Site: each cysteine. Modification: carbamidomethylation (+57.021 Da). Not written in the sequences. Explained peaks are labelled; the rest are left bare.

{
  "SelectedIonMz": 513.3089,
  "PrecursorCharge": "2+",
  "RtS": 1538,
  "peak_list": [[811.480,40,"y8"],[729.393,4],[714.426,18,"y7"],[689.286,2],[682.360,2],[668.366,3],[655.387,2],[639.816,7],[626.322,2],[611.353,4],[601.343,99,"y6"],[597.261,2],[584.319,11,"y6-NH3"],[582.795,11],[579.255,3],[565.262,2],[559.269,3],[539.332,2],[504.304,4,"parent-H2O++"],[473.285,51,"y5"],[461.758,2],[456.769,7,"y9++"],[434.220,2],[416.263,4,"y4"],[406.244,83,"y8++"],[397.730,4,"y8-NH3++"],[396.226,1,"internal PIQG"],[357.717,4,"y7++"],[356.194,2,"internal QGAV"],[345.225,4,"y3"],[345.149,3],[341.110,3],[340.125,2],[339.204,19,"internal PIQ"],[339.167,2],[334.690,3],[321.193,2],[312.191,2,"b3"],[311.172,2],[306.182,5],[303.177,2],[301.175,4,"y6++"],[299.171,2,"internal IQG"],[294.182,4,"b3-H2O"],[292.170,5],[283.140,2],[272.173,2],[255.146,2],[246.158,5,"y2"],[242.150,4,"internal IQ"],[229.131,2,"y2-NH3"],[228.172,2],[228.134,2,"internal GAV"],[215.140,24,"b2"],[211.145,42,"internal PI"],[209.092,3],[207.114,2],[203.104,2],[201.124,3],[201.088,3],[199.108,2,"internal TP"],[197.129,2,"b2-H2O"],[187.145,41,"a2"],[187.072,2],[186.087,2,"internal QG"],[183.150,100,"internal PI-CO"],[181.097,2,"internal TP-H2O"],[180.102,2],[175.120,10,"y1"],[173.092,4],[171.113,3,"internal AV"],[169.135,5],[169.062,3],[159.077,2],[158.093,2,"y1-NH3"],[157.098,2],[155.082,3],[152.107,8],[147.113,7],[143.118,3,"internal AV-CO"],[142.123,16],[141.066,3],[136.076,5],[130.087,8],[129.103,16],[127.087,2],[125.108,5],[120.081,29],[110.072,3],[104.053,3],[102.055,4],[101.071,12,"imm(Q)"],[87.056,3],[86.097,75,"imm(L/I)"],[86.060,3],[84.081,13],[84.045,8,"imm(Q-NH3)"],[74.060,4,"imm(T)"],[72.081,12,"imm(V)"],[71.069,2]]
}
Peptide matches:
1. LTPIQGAVAR (confident, 99%)
Modified residues: none
Elemental formula: C45H80N14O13
Theoretical neutral mass: 1024.6029 Da
Intensity explained: 74%
Measured neutral mass: 1024.603 Da
Order taken from the database: none

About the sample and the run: Sample conditions: organism: Arabidopsis thaliana; strain: Columbia; material: submerged culture medium; genotype: wild type; medium: B5 liquid medium with 1% sucrose; extract: Lys-C/trypsin digest. Enzyme: trypsin. Spectra were acquired by HCD fragmentation; the instrument was Q Exactive.